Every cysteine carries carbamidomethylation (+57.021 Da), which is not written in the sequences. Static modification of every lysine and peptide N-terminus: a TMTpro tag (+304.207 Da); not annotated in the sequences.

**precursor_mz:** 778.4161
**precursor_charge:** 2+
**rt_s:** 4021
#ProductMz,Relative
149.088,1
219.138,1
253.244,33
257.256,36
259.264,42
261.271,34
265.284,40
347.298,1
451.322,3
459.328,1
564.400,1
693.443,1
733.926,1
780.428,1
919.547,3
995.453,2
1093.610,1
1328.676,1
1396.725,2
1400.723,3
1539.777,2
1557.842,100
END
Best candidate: NPEAEEMK
Estimated confidence: weak, 60%
Other possibilities: none
Neutral mass: 1554.818 Da
Ions assigned: y1 (451.32)

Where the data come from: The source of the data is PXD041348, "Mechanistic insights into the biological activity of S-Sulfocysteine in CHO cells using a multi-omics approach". The sample was taken from Cricetulus griseus. Sample details: run type: fraction series; strain: CHO-K1 GS; material: cells; extract: tryptic peptides, high pH reversed-phase fraction; fraction: fraction 1. Digestion: trypsin. Analysis was carried out on timsTOF Pro.